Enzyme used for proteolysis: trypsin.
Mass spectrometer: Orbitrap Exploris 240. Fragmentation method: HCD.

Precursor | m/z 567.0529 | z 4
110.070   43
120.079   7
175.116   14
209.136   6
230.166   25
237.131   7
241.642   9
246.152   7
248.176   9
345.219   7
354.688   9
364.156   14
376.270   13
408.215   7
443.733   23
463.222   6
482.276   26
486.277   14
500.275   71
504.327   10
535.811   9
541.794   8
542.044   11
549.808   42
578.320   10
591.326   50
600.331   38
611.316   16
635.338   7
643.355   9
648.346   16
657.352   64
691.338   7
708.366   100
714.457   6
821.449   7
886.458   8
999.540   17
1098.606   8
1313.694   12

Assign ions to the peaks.
175.116 (y1), 246.152 (y2), 345.219 (y3), 482.276 (y4), 241.642 (y4++), 611.316 (y5), 708.366 (y6), 354.688 (y6++), 821.449 (y7), 408.215 (b4++), 886.458 (b5), 443.733 (b5++), 999.540 (b6), 500.275 (b6++), 1098.606 (b7), 549.808 (b7++), 600.331 (b8++), 1313.694 (b9), 657.352 (b9++), 691.338 (y6-NH3), 591.326 (b8-H2O++), 648.346 (b9-H2O++), 209.136 (internal HV-CO), 237.131 (internal HV), 364.156 (internal PEH), 463.222 (internal PEHV), 110.070 (imm(H)), 230.166 (whole tag)

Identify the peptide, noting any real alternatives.
(tmt)-RWNEALVTNMLPEHVAR
ID confidence: firm, 99%

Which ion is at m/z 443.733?
That peak, m/z 443.733, is b5++: the first 5 residues (RWNEA), charge 2+.

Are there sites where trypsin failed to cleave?
n = 1; after R1.

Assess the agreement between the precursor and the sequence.
Error in ppm: -10.0 (calculated m/z 567.0586).

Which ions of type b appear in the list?
b4, b5, b6, b7, b8 and b9.